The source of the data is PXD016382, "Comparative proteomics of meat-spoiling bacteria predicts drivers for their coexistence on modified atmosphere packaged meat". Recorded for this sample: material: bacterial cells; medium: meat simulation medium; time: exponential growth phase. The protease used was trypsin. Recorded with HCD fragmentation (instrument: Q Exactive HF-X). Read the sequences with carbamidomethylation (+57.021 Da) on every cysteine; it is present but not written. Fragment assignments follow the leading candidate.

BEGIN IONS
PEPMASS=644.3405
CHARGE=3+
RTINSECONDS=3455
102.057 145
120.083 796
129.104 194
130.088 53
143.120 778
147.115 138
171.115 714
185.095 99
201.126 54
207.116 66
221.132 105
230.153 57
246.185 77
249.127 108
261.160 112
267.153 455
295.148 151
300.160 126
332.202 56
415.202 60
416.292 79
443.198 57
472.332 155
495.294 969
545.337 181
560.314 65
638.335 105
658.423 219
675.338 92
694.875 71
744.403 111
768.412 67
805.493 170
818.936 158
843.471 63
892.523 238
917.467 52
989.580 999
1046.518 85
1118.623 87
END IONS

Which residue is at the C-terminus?
K (lysine).

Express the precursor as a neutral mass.
The calculation (m/z − 1.00728) × 3 returns 1930.000 Da.

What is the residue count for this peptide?
Residues: 16.

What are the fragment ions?
* 147.115 = y1 +K
* 261.160 = y2 +N
* 332.202 = y3 +A
* 560.314 = y5 +DL
* 675.338 = y6 +D
* 917.467 = y8 +EI
* 1046.518 = y9 +E
* 638.335 = y11^2 +TK
* 694.875 = y12^2 +L
* 768.412 = y13^2 +F
* 818.936 = y14^2 +T
* 295.148 = b2 +FF
* 129.104 = y1-H2O
* 130.088 = y1-NH3
* 267.153 = a2
* 102.057 = immonium E
* 120.083 = immonium F

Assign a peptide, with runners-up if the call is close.
* FFTFLTKEEIDDLANK | 0.99
Likely also present: GLEPSFIEAVVK, 2+, precursor 644.87. Ions: b2 171.115, y2 246.185, b3 300.160, y4 416.292, y5 545.337, y6 658.423, b7 744.403, y7 805.493, y8 892.523, y9 989.580, y10 1118.623